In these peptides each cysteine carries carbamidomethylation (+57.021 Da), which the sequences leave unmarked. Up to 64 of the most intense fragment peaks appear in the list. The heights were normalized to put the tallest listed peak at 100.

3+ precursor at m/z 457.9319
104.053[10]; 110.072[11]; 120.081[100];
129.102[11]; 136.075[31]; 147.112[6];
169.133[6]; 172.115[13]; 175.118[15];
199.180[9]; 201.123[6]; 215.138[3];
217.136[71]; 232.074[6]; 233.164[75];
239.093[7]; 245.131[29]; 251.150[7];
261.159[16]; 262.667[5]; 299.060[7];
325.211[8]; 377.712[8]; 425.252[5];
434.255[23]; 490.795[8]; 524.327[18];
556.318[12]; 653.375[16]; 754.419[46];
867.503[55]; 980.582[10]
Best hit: FIMILTEHLVR, probability 0.99
PTMs: none
Molecular formula: C64H106N16O15S
Calculated monoisotopic mass: 1370.7744 Da
Explained intensity: 83%
Species: Homo sapiens
Order not fixed by the main ion series: F1-I2, H8-V10
Ion assignments: 104.053: Imm-M; 110.072: Imm-H; 120.081: Imm-F; 175.118: y1; 215.138: int. LT; 217.136: int. IM-28; 233.164: a2; 245.131: int. IM; 251.150: int. HL; 261.159: b2; 262.667: y4(2+); 377.712: y6(2+); 425.252: y7-18(2+); 434.255: y7(2+); 490.795: y8(2+); 524.327: y4; 556.318: y9(2+); 653.375: y5; 754.419: y6; 867.503: y7; 980.582: y8

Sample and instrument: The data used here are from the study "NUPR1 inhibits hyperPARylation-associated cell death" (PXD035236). The sample under study is from Homo sapiens. Experimental condition: strain: MiaPaCa-2; material: cell lysate immunoprecipitate; genotype: Flag-NUPR1 overexpression; treatment: glucose starvation; time: 24 h; extract: anti-Flag immunoprecipitation. Proteolysis was carried out with trypsin. For these measurements the instrument was Q Exactive Plus and fragmentation was done by HCD.